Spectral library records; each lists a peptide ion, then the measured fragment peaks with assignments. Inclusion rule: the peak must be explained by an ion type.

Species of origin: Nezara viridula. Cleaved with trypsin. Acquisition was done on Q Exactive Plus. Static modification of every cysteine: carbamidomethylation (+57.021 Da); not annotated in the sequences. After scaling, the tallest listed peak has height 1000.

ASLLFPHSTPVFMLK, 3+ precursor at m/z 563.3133
<pre>
120.081/449 immonium F
129.102/180 y1-H2O
130.086/135 y1-NH3
131.082/374 a2
147.113/234 y1
159.076/218 b2
173.128/229 int SL-CO
197.128/35 int PV
199.181/252 int LL-CO
201.124/205 int SL
207.124/37 int PH-CO
227.175/231 int LL
233.164/102 int LF-CO
235.119/441 int PH
254.150/298 b3-H2O
260.197/156 y2
261.157/60 int LF
272.160/55 b3
314.207/157 int SLL
382.186/44 int FPH
391.237/50 y3
521.280/211 y4-NH3
530.286/616 y9++
538.302/57 y4
569.808/284 y10-H2O++
578.812/1000 y10++
643.341/36 y11-H2O++
652.348/193 y11++
708.887/96 y12++
709.388/121 y12++ isotope
734.426/285 y6
765.430/107 y13++
808.947/59 y14++
835.469/111 y7
922.503/456 y8
1059.568/99 y9
1156.625/328 y10
</pre>
Certainty: 0.99

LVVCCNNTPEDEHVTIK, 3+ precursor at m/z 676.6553
<pre>
147.113/143 y1
185.165/1000 a2
213.160/714 b2
232.111/72 int VC-CO
260.106/155 int VC
260.196/72 y2
275.081/52 int CN
312.229/83 b3
321.068/122 int CC
361.245/219 y3
389.124/54 int CNN
420.136/62 int VCC
435.111/63 int CCN
460.314/80 y4
490.173/83 int CNNT
534.272/333 y9++
549.155/94 int CCNN
572.918/54 y14+++
573.253/64 y14+++ isotope
584.796/47 y10++
597.371/105 y5
608.230/60 int PEDEH
690.321/64 y12-NH3++
707.301/129 int PEDEHV
726.409/106 y6
770.346/86 y13-NH3++
778.853/110 y13++
849.865/51 y14-H2O++
850.361/120 y14-NH3++
858.863/164 y14++
899.400/49 y15-H2O++
899.894/82 y15-NH3++
908.407/122 y15++
970.492/103 y8
1049.524/67 y9-H2O
1067.536/954 y9
1168.593/111 y10
1265.615/43 y11-NH3
1282.633/71 y11
</pre>
Certainty: 0.99

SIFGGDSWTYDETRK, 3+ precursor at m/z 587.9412
<pre>
129.102/24 y1-H2O
136.076/79 immonium Y
147.112/32 y1
159.091/54 immonium W
173.128/1000 a2
177.102/25 int FG-CO
201.123/180 b2
205.097/64 int FG
230.077/24 int GGD
262.119/32 int FGG
274.119/22 int SW
303.214/16 y2
317.111/26 int GGDS
377.144/77 int FGGD
404.262/54 y3
446.165/23 int GDSW
533.304/83 y4
549.766/22 y8++
584.279/15 y9-H2O++
593.280/70 y9++
648.329/99 y5
650.796/19 y10++
679.306/63 y11++
698.810/31 y12-H2O++
707.815/177 y12++
772.345/30 y13-H2O++
772.844/35 y13-H2O++ isotope
781.349/284 y13++
811.393/169 y6
894.432/17 y7-H2O
895.429/17 y7-H2O isotope
912.442/259 y7
1098.521/85 y8
1185.554/52 y9
1357.606/19 y11
1414.625/20 y12
1415.620/25 y12 isotope
</pre>
Certainty: 0.99

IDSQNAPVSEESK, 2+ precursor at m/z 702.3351
<pre>
101.071/53 immonium Q
129.102/16 y1-H2O
147.113/24 y1
197.128/15 int PV
201.123/83 a2
216.098/129 int SQ
229.118/237 b2
234.145/88 y2
243.108/17 int QN
316.151/25 b3
330.141/62 int SQN
345.176/51 y3-H2O
346.123/16 int SEE
363.188/25 y3
401.178/53 int SQNA
445.166/18 int DSQN
492.229/26 y4
535.754/17 y10-H2O++
541.222/28 b5-NH3
542.241/74 int PVSEE
558.252/26 b5
579.261/188 y5
612.257/26 b6-NH3
629.287/75 b6
678.331/54 y6
693.330/19 parent-H2O++
757.378/22 y7-H2O
775.382/1000 y7
846.420/322 y8
943.431/25 y9-NH3
960.461/416 y9
1071.489/22 y10-NH3
</pre>
Certainty: 0.99